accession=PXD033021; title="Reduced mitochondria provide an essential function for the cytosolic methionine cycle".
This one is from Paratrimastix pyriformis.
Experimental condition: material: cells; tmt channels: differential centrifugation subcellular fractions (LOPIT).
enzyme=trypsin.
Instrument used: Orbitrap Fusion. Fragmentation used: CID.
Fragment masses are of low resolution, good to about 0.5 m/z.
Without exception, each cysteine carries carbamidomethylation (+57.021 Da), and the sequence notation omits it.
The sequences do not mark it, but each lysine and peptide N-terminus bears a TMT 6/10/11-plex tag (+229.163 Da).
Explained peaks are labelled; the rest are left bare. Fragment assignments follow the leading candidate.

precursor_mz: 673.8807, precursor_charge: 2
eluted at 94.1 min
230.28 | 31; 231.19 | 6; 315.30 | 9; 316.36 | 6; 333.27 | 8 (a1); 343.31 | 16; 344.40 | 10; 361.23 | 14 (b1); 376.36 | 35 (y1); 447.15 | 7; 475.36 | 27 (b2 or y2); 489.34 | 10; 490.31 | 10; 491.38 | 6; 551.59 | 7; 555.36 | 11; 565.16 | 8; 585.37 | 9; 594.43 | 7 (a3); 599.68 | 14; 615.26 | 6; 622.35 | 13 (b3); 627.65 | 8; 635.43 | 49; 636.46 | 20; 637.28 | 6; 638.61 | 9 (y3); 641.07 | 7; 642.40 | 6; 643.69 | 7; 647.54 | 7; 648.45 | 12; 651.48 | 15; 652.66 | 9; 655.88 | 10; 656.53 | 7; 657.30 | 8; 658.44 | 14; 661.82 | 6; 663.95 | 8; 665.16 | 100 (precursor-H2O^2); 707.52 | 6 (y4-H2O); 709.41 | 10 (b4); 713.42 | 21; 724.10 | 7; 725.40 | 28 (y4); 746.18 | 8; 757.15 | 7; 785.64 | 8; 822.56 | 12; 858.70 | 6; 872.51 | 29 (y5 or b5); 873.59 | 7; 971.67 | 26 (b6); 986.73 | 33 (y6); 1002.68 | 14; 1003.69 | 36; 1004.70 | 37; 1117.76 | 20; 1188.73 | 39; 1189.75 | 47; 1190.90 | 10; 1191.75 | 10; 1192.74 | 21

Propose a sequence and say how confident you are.
MNFSYVK 99%

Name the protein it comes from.
Mannosyl-oligosaccharide glucosidase (PAPYR_18, A0ABQ8UWK2), residues 48 to 54.

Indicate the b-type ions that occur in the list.
b1, b3, b4 and b6.

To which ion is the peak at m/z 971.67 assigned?
m/z 971.67 = b6; the first 6 residues (MNFSYV), charge 1+.